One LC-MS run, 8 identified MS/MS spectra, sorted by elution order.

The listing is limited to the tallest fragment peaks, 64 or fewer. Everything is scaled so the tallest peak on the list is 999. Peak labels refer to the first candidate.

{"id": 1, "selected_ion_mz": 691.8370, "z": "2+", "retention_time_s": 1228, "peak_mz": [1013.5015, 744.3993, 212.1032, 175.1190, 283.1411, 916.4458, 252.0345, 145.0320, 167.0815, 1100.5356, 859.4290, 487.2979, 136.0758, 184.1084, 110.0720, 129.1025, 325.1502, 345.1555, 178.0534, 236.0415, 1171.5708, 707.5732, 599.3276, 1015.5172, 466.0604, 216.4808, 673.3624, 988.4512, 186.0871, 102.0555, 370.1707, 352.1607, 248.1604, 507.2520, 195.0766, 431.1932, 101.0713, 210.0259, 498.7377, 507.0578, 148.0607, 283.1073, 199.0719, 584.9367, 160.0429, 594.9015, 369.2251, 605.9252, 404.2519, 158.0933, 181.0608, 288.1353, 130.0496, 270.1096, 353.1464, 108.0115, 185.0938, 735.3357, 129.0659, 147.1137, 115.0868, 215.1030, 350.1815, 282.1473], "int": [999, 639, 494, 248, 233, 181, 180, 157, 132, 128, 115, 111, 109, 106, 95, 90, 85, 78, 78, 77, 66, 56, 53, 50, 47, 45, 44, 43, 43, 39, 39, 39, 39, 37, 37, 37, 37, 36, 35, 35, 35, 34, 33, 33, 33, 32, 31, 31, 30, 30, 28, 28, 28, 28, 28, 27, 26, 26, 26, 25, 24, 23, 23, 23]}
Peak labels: y10 = 1013.50, y7 = 744.40, b2 = 212.10, y1 = 175.12, b3 = 283.14, y9 = 916.45, int(SP-H2O) = 167.08, y11 = 1100.54, y8 = 859.43, y4 = 487.30, a2 = 184.11, y12 = 1171.57, y6 = 673.36, int(NA) = 186.09, imm E = 102.06, b4 = 370.17, b4-H2O = 352.16, y10^2+ = 507.25, b2-NH3 = 195.08, imm Q = 101.07, y10-NH3^2+ = 498.74, y1-NH3 = 158.09, int(PGD) = 270.11, b4-NH3 = 353.15, int(SP) = 185.09, int(AG) = 129.07
Sequences that fit:
1. PNASPGDAGEQAIR | 0.99
Modifications: none; Backbone bonds with an ion: 9 of 13; Source protein: Vinculin (Vcl, Q64727)

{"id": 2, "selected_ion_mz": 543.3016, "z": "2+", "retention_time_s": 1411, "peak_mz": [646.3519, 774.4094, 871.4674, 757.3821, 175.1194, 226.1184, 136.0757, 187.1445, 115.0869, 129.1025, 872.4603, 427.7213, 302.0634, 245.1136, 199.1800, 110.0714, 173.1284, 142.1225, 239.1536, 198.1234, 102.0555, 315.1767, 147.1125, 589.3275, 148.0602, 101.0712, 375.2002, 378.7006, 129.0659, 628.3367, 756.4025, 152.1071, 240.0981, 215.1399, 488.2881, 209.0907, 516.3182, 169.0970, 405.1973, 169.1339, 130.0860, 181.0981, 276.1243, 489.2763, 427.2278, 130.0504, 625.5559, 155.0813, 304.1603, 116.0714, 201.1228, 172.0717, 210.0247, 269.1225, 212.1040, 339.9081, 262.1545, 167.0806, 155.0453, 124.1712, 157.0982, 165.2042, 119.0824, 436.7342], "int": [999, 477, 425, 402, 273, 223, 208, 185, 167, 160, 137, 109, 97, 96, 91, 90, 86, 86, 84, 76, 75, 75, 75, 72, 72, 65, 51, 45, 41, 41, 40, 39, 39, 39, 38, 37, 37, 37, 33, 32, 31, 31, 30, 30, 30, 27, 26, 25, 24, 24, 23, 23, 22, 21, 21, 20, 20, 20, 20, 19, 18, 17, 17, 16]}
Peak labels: y6 = 646.35, y7 = 774.41, y8 = 871.47, y7-NH3 = 757.38, y1 = 175.12, int(PQ) = 226.12, a2 = 187.14, y8-NH3^2+ = 427.72, int(PQ-CO) = 198.12, imm E = 102.06, y5 = 589.33, imm Q = 101.07, y3 = 375.20, y7-H2O^2+ = 378.70, y6-H2O = 628.34, y7-H2O = 756.40, b2 = 215.14, y4 = 488.29, y8-H2O^2+ = 427.23, y2 = 304.16
Sequences that fit:
1. LTPQGTLAER | 0.99
Modifications: none; Backbone bonds with an ion: 8 of 9; Source protein: Succinyl-CoA:3-ketoacid coenzyme A transferase 1, mitochondrial (Oxct1, Q9D0K2)

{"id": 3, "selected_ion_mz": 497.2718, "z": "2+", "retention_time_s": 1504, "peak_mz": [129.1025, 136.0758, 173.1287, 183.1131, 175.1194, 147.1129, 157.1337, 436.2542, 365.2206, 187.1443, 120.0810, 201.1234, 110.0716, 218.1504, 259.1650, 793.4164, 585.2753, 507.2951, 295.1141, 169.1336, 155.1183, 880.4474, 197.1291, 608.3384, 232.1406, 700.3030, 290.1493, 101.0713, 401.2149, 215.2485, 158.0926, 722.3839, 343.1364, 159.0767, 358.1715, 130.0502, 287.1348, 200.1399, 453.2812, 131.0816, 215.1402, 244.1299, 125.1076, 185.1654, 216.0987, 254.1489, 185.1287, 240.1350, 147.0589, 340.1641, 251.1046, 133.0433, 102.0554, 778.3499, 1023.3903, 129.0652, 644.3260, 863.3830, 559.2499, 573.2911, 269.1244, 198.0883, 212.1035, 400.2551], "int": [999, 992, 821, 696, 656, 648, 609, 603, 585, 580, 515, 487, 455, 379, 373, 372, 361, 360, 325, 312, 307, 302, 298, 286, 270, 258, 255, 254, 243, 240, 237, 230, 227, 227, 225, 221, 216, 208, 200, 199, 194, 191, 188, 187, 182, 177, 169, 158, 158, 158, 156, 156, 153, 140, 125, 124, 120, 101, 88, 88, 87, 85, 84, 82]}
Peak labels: y1-H2O = 129.10, a2 = 173.13, b2-H2O = 183.11, y1 = 147.11, y4 = 436.25, y3 = 365.22, imm F = 120.08, b2 = 201.12, y2 = 218.15, y8 = 793.42, y5 = 507.30, y9 = 880.45, y6 = 608.34, int(AAF) = 290.15, y7 = 722.38, int(ANTA) = 358.17, int(ANT) = 287.13, y2-H2O = 200.14, int(TAA) = 244.13, y5^2+ = 254.15, int(ANT-H2O) = 269.12
Sequences that fit:
1. LSANTAAFAK | 0.99
Modifications: none; Backbone bonds with an ion: 9 of 9; Source protein: Sorting nexin-2 (Snx2, Q9CWK8)

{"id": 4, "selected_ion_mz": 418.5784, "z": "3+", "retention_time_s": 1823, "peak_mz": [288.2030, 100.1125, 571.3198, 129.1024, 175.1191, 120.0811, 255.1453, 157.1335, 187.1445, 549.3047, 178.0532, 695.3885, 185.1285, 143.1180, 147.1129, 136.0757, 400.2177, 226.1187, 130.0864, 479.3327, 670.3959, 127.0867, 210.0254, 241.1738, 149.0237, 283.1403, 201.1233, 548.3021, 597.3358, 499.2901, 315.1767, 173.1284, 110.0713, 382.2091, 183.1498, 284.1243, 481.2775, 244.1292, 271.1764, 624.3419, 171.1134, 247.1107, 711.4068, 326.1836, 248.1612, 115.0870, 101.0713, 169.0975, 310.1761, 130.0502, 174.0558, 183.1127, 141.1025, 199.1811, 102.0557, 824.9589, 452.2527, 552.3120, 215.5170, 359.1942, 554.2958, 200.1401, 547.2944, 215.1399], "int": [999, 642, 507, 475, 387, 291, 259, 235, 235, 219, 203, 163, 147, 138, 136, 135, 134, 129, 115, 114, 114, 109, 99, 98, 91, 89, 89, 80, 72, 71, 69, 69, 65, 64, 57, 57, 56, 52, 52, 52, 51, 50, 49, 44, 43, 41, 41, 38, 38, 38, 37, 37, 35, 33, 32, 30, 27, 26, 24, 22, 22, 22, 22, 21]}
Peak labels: y2 = 288.20, y5 = 571.32, y1 = 175.12, a2 = 157.13, b2 = 185.13, int(VGDK) = 400.22, int(PAD) = 284.12, y2-NH3 = 271.18, y5-NH3 = 554.30
Sequences that fit:
1. IAVGDKVPADIR | 0.85
Modifications: none; Backbone bonds with an ion: 4 of 11; Source protein: Sarcoplasmic/endoplasmic reticulum calcium ATPase 2 (Atp2a2, O55143)

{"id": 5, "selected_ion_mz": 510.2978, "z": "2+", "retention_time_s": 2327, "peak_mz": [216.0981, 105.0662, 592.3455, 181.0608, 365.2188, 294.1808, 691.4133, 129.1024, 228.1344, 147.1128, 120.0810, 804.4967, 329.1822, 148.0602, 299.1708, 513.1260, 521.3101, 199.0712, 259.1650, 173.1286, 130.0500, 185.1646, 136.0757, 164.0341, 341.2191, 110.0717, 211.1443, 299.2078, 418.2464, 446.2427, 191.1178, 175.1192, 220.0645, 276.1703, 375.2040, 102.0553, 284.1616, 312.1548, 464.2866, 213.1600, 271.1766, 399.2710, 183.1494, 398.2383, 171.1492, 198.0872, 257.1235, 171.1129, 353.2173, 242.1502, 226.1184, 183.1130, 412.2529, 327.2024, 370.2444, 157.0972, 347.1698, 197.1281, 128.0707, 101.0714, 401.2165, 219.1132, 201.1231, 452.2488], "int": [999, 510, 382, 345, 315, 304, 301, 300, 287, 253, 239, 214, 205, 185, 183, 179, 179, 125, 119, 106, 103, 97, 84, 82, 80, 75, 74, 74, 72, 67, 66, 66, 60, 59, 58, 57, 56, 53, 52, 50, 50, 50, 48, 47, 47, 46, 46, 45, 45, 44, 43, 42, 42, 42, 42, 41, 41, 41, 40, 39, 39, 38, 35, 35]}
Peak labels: b2 = 216.10, y6 = 592.35, y3 = 365.22, y2 = 294.18, y7 = 691.41, y1-H2O = 129.10, int(VAG) = 228.13, y1 = 147.11, imm F = 120.08, y8 = 804.50, b3 = 329.18, int(AGVA) = 299.17, y5 = 521.31, b2-NH3 = 199.07, int(LV-CO) = 185.16, int(QLV) = 341.22, int(AF-CO) = 191.12, y2-H2O = 276.17, int(GVAF) = 375.20, b3-NH3 = 312.15, y4 = 464.29, int(LV) = 213.16, b2-H2O = 198.09, int(VA) = 171.11, int(QL) = 242.15, int(QLVA) = 412.25, int(VAGV) = 327.20, int(GV) = 157.10, imm Q = 101.07, int(AF) = 219.11
Sequences that fit:
1. SQLVAGVAFK | 0.99
Modifications: none; Backbone bonds with an ion: 8 of 9; Source protein: T-complex protein 1 subunit eta (Cct7, P80313)

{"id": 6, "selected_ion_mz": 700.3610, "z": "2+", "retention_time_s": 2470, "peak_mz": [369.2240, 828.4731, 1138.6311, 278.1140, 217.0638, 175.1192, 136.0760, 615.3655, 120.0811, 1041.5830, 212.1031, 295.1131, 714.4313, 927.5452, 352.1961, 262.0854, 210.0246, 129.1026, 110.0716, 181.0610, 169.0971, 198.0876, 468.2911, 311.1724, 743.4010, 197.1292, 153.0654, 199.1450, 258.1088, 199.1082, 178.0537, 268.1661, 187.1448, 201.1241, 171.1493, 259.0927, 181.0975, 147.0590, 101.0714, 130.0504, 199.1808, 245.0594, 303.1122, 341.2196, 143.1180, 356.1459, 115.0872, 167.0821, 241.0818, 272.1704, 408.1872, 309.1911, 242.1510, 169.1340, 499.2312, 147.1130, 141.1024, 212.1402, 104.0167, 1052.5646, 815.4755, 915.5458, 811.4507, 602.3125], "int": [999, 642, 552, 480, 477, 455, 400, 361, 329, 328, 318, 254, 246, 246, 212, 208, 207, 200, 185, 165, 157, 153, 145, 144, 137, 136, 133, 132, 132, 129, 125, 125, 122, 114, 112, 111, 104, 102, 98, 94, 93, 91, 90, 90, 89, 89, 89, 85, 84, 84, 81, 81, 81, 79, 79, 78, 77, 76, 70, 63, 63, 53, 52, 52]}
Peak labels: y3 = 369.22, y7 = 828.47, y10 = 1138.63, y1 = 175.12, y5 = 615.37, imm F = 120.08, y9 = 1041.58, int(NP) = 212.10, y6 = 714.43, y8 = 927.55, y3-NH3 = 352.20, b2 = 262.09, b2-CH4SO = 198.09, y4 = 468.29, int(PNV) = 311.17, int(VP) = 197.13, b2-NH3 = 245.06, y2 = 272.17, int(VP-CO) = 169.13, y7-NH3 = 811.45
Sequences that fit:
1. M(ox)NPNVNVFVPPR | 0.99
Modifications: oxidation on M1; Backbone bonds with an ion: 10 of 11; Source protein: Immunoglobulin heavy constant mu (Ighm, P01872)

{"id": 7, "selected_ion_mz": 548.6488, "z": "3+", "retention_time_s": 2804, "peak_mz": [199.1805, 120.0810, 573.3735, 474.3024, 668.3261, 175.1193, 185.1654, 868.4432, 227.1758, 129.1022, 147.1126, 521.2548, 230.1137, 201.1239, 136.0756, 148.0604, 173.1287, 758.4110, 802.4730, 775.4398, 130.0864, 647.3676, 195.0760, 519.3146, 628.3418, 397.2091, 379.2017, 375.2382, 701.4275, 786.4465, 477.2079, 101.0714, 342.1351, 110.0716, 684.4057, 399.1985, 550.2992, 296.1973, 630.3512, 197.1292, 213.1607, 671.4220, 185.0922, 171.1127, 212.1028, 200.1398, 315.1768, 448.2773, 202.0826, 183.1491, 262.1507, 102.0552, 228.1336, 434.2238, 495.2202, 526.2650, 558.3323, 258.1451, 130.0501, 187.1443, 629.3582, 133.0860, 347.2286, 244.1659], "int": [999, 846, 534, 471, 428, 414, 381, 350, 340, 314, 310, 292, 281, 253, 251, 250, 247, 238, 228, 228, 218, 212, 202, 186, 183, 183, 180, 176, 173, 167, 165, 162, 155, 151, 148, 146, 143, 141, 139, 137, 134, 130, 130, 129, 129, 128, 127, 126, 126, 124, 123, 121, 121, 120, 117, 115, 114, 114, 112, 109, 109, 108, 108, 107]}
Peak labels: a2 = 185.17, y1-H2O = 129.10, y1 = 147.11, y7-NH3 = 758.41, y7 = 775.44, y1-NH3 = 130.09, y6 = 647.37, y5 = 519.31, b4-NH3 = 397.21, imm Q = 101.07, y6-NH3 = 630.35, b2 = 213.16, y4 = 448.28, y6-H2O = 629.36, y3 = 347.23
Sequences that fit:
1. LVSNSAALIQQATTVK | 0.90
Modifications: none; Backbone bonds with an ion: 7 of 15

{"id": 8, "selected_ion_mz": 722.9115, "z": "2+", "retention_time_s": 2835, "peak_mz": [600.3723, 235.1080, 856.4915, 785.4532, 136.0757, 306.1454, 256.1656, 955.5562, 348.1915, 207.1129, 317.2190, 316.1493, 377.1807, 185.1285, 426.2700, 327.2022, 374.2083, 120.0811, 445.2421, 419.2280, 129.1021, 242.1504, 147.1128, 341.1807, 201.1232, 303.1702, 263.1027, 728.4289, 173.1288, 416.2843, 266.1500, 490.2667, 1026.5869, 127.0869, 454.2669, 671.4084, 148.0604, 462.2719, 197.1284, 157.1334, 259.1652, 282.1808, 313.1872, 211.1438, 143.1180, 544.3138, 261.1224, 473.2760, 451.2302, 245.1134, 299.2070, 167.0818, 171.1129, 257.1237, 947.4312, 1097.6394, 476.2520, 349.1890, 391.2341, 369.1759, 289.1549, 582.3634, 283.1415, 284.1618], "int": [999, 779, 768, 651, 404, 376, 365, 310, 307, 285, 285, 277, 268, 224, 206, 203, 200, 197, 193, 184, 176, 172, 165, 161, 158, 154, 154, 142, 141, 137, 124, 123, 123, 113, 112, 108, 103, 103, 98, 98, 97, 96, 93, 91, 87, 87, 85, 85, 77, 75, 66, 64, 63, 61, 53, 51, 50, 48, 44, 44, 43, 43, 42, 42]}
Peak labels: y6 = 600.37, b2 = 235.11, y10 = 856.49, y9 = 785.45, imm Y = 136.08, int(ALA) = 256.17, y11 = 955.56, b3 = 348.19, a2 = 207.11, y3 = 317.22, int(AL) = 185.13, int(ALAA) = 327.20, b4 = 419.23, y1-H2O = 129.10, int(AAV) = 242.15, y1 = 147.11, int(PSVG) = 341.18, y8 = 728.43, y4 = 416.28, int(PSV-H2O) = 266.15, b5 = 490.27, y12 = 1026.59, int(PSVGI) = 454.27, y7 = 671.41, a5 = 462.27, int(AL-CO) = 157.13, int(AAVA) = 313.19, int(AV-CO) = 143.12, y3-H2O = 299.21, int(AV) = 171.11, int(AGGA) = 257.12, y13 = 1097.64, a4 = 391.23, y6-H2O = 582.36, int(GGAP) = 283.14, int(PSV) = 284.16
Sequences that fit:
1. YALAAVAGGAPSVGIK | 0.99
Modifications: none; Backbone bonds with an ion: 12 of 15; Source protein: Proteasome subunit alpha type-2 (Psma2, P49722)

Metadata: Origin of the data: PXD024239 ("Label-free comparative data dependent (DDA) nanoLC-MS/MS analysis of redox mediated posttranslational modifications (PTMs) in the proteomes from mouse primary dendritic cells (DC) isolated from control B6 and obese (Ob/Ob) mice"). organism=Mus musculus. The study asks whether obesity and type 2 diabetes-like metabolic conditions increase glycation, glycoxidation and carbonylation of proteins in antigen presenting cells. Dendritic cells were isolated from leptin-deficient Ob/Ob mice and age-matched C57BL/6 controls in biological triplicates, and label-free bottom-up proteomics mapped redox-mediated post-translational modifications. Protease for the digest: trypsin. Instrument used: Q Exactive HF.